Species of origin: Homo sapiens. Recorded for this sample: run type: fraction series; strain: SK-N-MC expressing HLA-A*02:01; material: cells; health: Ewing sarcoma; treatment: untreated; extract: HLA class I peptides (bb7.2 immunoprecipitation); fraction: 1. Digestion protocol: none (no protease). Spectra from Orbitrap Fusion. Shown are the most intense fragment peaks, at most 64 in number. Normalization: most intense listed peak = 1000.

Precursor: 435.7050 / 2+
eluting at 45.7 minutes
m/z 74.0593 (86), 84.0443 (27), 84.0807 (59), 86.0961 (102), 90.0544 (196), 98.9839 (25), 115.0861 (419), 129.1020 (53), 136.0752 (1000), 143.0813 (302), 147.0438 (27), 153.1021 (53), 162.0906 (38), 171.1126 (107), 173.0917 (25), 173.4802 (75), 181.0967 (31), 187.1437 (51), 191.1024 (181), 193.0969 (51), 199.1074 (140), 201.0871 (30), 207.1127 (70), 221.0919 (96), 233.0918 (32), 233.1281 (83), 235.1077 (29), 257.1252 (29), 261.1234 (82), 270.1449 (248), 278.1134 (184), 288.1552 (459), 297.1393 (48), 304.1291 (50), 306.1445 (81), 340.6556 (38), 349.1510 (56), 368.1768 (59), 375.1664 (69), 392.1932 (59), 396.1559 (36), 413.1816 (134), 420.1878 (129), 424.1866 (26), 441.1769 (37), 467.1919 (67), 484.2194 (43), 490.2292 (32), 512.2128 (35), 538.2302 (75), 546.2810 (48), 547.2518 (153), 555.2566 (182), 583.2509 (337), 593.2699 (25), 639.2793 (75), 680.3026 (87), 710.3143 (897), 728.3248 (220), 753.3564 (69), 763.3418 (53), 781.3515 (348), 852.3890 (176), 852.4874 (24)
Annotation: 90.0544 y1 +A; 191.1024 y2 +T; 288.1552 y3 +P; 728.3248 y7; 143.0813 b2 +AA; 306.1445 b3 +Y; 420.1878 b5 +GG; 583.2509 b6 +Y; 680.3026 b7 +P; 781.3515 b8 +T; 173.0917 y2-H2O; 270.1449 y3-H2O; 490.2292 y5-H2O; 547.2518 y6-H2O; 710.3143 y7-H2O; 763.3418 b8-H2O; 115.0861 a2; 392.1932 a5; 555.2566 a6; 753.3564 a8; 171.1126 internal-PT-CO; 181.0967 internal-PT-H2O; 193.0969 internal-YG-CO; 199.1074 internal-PT; 207.1127 internal-AY-CO; 221.0919 internal-YG; 233.1281 internal-YP-CO; 235.1077 internal-AY; 261.1234 internal-YP; 278.1134 internal-YGG; 349.1510 internal-AYGG; 375.1664 internal-GGYP; 441.1769 internal-YGGY; 74.0593 immonium T; 136.0752 immonium Y
Peptide call: AAYGGYPTA (0.99)
PTMs: none
Calculated monoisotopic mass: 869.3919 Da
Precursor mass error: +4.0 ppm
Matched intensity: 81%
Bond coverage: 6 of 8
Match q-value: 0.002
Protein: Zinc finger RNA-binding protein (ZFR, Q96KR1)
Taxon: Homo sapiens
Residues the ladder does not order: none